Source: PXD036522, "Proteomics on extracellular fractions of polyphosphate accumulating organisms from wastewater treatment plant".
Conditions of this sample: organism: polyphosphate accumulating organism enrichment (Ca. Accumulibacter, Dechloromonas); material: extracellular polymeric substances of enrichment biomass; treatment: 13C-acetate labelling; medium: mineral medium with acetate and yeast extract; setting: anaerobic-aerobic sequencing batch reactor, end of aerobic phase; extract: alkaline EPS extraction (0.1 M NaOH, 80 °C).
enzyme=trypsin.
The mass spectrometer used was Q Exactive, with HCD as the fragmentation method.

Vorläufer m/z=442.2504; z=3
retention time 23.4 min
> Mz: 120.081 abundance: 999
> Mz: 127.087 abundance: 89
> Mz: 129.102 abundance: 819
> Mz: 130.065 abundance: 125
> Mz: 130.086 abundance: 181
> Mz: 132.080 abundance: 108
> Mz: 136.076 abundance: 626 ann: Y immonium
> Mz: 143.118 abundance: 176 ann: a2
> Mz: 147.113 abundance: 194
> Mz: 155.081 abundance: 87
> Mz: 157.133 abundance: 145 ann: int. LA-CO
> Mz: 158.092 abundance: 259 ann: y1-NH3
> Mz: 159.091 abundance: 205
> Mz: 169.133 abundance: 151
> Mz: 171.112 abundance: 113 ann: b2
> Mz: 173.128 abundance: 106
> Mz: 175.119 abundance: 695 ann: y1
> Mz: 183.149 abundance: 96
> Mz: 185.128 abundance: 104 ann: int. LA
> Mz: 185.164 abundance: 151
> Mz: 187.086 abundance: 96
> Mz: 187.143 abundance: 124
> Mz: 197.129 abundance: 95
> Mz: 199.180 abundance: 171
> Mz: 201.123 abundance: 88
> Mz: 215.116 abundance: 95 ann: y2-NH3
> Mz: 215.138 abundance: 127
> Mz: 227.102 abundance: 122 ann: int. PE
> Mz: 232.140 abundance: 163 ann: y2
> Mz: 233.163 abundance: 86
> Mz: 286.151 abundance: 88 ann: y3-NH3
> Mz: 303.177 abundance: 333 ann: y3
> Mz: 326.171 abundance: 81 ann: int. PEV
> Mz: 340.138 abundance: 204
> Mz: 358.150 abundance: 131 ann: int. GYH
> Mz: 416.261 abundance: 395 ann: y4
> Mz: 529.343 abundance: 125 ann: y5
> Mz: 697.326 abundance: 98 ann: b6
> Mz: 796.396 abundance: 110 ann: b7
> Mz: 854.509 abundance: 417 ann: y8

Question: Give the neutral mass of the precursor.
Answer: The m/z less the proton mass (1.00728), all multiplied by 3, is 1323.729 Da.

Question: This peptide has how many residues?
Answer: Length: 12 residues.

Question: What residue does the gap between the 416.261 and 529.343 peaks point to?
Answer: Subtraction gives 113.082, which matches the residue mass of leucine or isoleucine (L/I) (113.084).

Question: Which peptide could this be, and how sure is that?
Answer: LGYHPEVILAGR - confident

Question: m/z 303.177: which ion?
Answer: Ion: y3. m/z: 303.177. Corresponds to the last 3 residues (AGR), charge 1+.

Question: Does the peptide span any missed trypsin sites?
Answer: None present.